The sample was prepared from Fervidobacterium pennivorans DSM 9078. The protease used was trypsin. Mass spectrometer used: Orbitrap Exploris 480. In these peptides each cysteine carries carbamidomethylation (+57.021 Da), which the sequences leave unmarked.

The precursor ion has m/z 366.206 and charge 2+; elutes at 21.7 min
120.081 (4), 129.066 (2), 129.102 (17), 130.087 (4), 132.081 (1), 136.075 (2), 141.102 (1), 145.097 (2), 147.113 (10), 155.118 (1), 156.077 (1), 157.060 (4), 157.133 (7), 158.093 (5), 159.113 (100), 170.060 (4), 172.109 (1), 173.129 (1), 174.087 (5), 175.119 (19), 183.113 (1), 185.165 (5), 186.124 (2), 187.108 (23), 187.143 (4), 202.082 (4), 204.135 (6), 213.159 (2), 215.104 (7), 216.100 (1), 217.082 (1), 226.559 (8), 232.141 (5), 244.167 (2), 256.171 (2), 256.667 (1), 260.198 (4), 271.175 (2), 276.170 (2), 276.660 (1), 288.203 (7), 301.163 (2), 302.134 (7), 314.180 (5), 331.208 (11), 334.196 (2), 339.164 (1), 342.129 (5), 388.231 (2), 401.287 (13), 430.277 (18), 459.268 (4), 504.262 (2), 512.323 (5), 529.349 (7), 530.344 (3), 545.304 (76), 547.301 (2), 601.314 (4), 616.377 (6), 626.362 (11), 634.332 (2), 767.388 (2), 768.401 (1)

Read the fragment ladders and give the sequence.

Converting the precursor at m/z 366.206 (2+) to neutral mass gives 730.397 Da.

y ions: C-terminus first, starting mass water plus a proton (19.018):
y1 175.119: +156.101 = R
y2 232.141: +57.022 = G
y3 331.208: +99.067 = V
y4 430.277: +99.069 = V
y5 545.304: +115.027 = D
Delta mass, final y ion to intact peptide (MH+): 186.10 = perhaps S + V (order unknown)

Beginning at a proton (1.007), read the b ions from the N-terminus:
b2 187.108: +186.101 = perhaps S + V (order unknown)
b3 302.134: +115.026 = D

What the steps support is {186.101}DVVGR; they leave the rest open.

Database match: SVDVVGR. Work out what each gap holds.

Gap 186.101 -> SV (186.100)
Peptide mass: 730.397 Da (calculated).

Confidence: confident, 98%
Fragment matches: 175.119 y1 +R | 232.141 y2 +G | 331.208 y3 +V | 430.277 y4 +V | 545.304 y5 +D | 187.108 b2 +SV | 302.134 b3 +D | 158.093 y1-NH3 | 314.180 y3-NH3 | 626.362 y6-H2O | 159.113 a2 | 215.104 int VD